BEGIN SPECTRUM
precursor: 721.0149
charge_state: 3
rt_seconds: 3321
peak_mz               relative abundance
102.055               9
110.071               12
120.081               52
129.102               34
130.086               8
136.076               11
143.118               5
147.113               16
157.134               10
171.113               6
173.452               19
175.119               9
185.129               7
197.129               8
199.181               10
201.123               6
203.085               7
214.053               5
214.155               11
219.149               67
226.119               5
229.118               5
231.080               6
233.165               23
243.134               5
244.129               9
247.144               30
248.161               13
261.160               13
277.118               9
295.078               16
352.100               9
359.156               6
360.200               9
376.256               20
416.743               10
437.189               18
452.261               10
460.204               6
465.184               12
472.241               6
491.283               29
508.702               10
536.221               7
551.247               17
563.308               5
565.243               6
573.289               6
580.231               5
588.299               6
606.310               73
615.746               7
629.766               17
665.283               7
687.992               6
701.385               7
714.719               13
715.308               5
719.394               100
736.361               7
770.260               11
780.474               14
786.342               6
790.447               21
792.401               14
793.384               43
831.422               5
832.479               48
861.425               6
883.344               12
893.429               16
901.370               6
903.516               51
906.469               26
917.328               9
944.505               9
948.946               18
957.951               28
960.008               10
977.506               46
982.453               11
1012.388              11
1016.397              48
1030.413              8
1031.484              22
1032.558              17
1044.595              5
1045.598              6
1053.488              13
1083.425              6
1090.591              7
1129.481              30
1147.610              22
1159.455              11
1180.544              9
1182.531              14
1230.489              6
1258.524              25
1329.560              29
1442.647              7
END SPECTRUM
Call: VFESDHADDLEALIDDKTK (prob. 99%)
Calculated mass: 2160.0223 Da | Mass error: +0.3 ppm | Cleavages seen: 17 of 18 | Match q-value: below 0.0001 | Protein: O-succinylhomoserine sulfhydrylase (SMUL_1910, A0AA86DZT0) | Observed mass: 2160.023 Da | Residues whose order the peaks leave open: S4-D5
Marked peaks: 147.113: y1+, 248.161: y2+, 376.256: y3+, 491.283: y4+, 606.310: y5+, 719.394: y6+, 360.200: y6++, 832.479: y7+, 416.743: y7++, 903.516: y8+, 452.261: y8++, 1032.558: y9+, 792.401: y14++, 893.429: y16++, 957.951: y17++, 1031.484: y18++, 687.992: y18+++, 247.144: b2+, 715.308: b6+, 786.342: b7+, 901.370: b8+, 1016.397: b9+, 508.702: b9++, 1129.481: b10+, 565.243: b10++, 1258.524: b11+, 629.766: b11++, 1329.560: b12+, 665.283: b12++, 1442.647: b13+, 129.102: y1-H2O+, 130.086: y1-NH3+, 588.299: y5-H2O+, 701.385: y6-H2O+, 219.149: a2+, 157.134: int AL-CO, 185.129: int AL, 201.123: int DL-CO, 229.118: int DL, 243.134: int LE, 244.129: int DK, 277.118: int FE, 359.156: int DDK, 460.204: int DDKT, 472.241: int IDDK, 102.055: immonium E, 110.071: immonium H, 120.081: immonium F

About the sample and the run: Organisms in this study: Sulfurospirillum multivorans and Sulfurospirillum cavolei NBRC 109482. Experimental condition: material: cells; extract: crude extract, short SDS gel cleanup. enzyme=trypsin. Instrument = Orbitrap Fusion; fragmentation = HCD.